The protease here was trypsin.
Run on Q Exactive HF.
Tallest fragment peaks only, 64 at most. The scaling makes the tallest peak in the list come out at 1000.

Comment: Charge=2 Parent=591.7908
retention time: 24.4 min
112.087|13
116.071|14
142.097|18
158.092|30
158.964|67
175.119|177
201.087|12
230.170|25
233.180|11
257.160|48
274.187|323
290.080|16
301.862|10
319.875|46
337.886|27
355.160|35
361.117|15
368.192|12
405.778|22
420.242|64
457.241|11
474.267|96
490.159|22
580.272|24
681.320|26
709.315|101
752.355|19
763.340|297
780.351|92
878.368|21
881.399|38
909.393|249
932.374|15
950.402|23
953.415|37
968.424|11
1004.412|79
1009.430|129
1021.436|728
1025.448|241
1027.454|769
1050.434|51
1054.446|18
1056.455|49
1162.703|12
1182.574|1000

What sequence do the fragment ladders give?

Given a precursor m/z of 591.7908 and a charge of 2+, the neutral mass equals 1181.567 Da.

For the y series, read from the C-terminus and start from water plus a proton (19.018):
y1 175.119: +156.101 = R
y2 274.187: +99.068 = V
y4 474.267: +200.080 = possibly A + E
y6 763.340: +289.073 = possibly C(+57.02) + E
Step from the last y ion to MH+: 419.23 = D with the terminal +304.21

b-ion ladder, read starting at the N-terminus, from a single proton (1.007):
b1 420.242: +419.235 = D with the terminal +304.21
b2 580.272: +160.030 = C(+57.02)
b3 709.315: +129.043 = E
b4 780.351: +71.036 = A
b5 909.393: +129.042 = E
Taking water and the last b ion from MH+ leaves 255.17 = possibly R + V

The match is [TMTpro]-DC[Carbamidomethyl]EAEVR (calculated mass 1181.567 Da).

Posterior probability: 99%
Peaks accounted for: 112.087 imm. R-NH3; 158.092 y1-NH3; 175.119 y1; 257.160 y2-NH3; 274.187 y2; 361.117 internal C[Carbamidomethyl]EA; 420.242 b1; 457.241 y4-NH3; 474.267 y4; 490.159 internal C[Carbamidomethyl]EAE; 580.272 b2; 681.320 a3; 709.315 b3; 752.355 a4; 763.340 y6; 780.351 b4; 881.399 a5; 909.393 b5; 1182.574 parent